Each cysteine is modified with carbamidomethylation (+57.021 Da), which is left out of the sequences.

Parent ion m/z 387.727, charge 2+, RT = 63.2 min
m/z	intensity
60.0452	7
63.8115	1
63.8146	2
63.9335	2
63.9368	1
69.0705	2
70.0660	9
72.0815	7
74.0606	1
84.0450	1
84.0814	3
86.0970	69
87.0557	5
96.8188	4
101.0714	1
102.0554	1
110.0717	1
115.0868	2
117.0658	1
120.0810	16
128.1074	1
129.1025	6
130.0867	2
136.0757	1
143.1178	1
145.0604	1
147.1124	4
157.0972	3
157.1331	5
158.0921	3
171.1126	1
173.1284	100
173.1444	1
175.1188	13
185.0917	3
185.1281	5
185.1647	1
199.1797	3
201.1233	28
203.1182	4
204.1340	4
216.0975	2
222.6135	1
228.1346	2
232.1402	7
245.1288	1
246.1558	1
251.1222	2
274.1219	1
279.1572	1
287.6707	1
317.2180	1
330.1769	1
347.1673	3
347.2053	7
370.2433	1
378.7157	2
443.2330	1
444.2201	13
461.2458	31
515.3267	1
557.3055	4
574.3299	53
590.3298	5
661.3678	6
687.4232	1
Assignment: LSLNTAR
Assignment confidence: 0.99
Mods: none; Formula: C32H59N11O11; Share of listed intensity explained: 73%
Explained peaks:
m/z 60.0452: S immonium
m/z 74.0606: T immonium
m/z 86.0970: L/I immonium
m/z 87.0557: N immonium
m/z 158.0921: y1-NH3
m/z 173.1284: a2
m/z 175.1188: y1
m/z 201.1233: b2
m/z 216.0975: NT internal
m/z 222.6135: y4-NH3++
m/z 228.1346: LN internal
m/z 246.1558: y2
m/z 279.1572: y5-NH3++
m/z 287.6707: y5++
m/z 330.1769: y3-NH3
m/z 347.2053: y3
m/z 443.2330: y4-H2O
m/z 444.2201: y4-NH3
m/z 461.2458: y4
m/z 557.3055: y5-NH3
m/z 574.3299: y5
m/z 661.3678: y6

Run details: Experimental condition: organism: Synechococcus; treatment: uninfected. The sample was digested using trypsin. Acquisition: HCD on Q Exactive.